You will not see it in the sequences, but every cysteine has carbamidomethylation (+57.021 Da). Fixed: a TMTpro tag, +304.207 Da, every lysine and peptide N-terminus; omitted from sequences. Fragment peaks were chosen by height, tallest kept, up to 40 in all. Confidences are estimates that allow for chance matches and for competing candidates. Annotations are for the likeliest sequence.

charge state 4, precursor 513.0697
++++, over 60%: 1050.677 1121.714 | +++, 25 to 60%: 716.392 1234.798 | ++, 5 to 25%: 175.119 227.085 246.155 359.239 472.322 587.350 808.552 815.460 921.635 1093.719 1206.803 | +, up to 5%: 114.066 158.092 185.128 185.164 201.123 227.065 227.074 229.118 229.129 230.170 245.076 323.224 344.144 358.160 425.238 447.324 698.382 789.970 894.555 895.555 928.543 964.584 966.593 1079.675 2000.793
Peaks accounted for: y1 +R 175.119, y2 +A 246.155, y3 +I 359.239, y4 +L 472.322, y5 +D 587.350, y6 +E 716.392, y7 +V 815.460, y8 +L 928.543, b2 +AK 808.552, b3 +L 921.635, b4 +E 1050.677, b5 +A 1121.714, b6 +L 1234.798, y1-NH3 158.092, y2-NH3 229.129, y6-H2O 698.382, a5 1093.719, a6 1206.803, int(AL) 185.128, int(VE-CO) 201.123, int(ED-H2O) 227.065, int(VE) 229.118, int(ED) 245.076, int(VED) 344.144, int(EDL) 358.160
Plausible peptides:
1. AKLEALVEDLIAR (confident)
Formula: C80[13C]14H163N19[15N]4O26
Monoisotopic mass: 2048.2491 Da
Mass error: +0.3 ppm
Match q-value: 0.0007
Residues the ladder does not order: A1-K2

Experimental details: Digest: trypsin. The instrument used was Orbitrap Exploris 480. Fragment m/z values are singly charged equivalents where a charge could be assigned, and as recorded otherwise.